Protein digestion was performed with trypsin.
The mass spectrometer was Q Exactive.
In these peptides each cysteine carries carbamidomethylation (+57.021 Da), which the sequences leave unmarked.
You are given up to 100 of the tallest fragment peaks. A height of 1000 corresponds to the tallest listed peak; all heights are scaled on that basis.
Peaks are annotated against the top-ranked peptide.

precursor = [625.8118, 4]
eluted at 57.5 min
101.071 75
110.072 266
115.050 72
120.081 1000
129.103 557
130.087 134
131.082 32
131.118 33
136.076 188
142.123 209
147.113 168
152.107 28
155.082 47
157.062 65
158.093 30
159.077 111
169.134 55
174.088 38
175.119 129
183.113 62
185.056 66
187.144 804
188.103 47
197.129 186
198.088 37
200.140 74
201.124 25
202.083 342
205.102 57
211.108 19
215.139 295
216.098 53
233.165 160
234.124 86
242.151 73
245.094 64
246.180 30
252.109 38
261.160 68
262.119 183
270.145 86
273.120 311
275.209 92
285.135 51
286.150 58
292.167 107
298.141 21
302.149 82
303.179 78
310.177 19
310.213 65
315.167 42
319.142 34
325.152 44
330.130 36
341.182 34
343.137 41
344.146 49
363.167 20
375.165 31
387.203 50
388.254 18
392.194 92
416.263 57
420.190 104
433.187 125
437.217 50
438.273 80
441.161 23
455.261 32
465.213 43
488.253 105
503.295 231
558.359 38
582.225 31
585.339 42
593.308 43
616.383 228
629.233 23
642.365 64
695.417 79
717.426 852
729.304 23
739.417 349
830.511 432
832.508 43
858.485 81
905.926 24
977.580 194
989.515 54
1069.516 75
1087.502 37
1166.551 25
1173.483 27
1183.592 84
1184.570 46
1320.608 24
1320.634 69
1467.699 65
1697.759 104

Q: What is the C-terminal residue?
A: K, lysine.

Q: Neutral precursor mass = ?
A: The neutral mass is 2499.218 Da, from (m/z − 1.00728) × 4.

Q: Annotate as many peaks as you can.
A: 147.113 -> y1; 275.209 -> y2; 438.273 -> y3; 585.339 -> y4; 642.365 -> y5; 739.417 -> y6; 1183.592 -> y10; 1320.634 -> y11; 1467.699 -> y12; 1697.759 -> y14; 905.926 -> y15(2+); 215.139 -> b2; 129.103 -> y1-18; 130.087 -> y1-17; 1166.551 -> y10-17; 197.129 -> b2-18; 310.213 -> b3-18; 187.144 -> a2; 302.149 -> int PGF; 344.146 -> int LDD; 363.167 -> int FNT; 465.213 -> int PGFY; 593.308 -> int PGFYK; 110.072 -> immonium H; 120.081 -> immonium F; 136.076 -> immonium Y

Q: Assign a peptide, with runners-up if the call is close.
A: ITIFNTLDDFHNSENPGFYKK, confident, 99%
Another precursor seems to contribute: TGNFLTISIGAR [z=2] - 159.077 -> b2; 175.119 -> y1; 273.120 -> b3; 303.179 -> y3; 416.263 -> y4; 420.190 -> b4; 503.295 -> y5; 616.383 -> y6; 717.426 -> y7; 830.511 -> y8; 977.580 -> y9